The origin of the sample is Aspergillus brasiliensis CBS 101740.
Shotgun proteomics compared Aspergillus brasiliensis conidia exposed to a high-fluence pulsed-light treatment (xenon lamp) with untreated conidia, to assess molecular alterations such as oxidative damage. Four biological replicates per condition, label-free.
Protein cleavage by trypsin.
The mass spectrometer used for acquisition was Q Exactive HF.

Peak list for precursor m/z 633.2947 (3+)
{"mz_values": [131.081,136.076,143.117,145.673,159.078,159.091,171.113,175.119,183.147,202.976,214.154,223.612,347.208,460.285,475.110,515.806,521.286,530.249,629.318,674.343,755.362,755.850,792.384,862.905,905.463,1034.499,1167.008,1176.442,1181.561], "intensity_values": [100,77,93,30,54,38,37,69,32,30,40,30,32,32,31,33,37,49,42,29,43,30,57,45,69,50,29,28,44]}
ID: SAGDESGLFELYVMHSR (0.99)
Molecular formula: C82H124N22O28S
Calculated monoisotopic mass: 1896.8676 Da
Precursor error: -2.8 ppm
Matched intensity: 57%
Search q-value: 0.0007
Taxon: Aspergillus brasiliensis
Residues the ladder does not order: S1-A2, G3-L8, M14-S16
Interpreted peaks: 175.119 [y1 +R]; 530.249 [y4 +MHS]; 629.318 [y5 +V]; 792.384 [y6 +Y]; 905.463 [y7 +L]; 1034.499 [y8 +E]; 1181.561 [y9 +F]; 159.078 [b2 +SA]; 131.081 [a2]; 143.117 [GL-28 internal]; 171.113 [GL internal]; 136.076 [Imm-Y]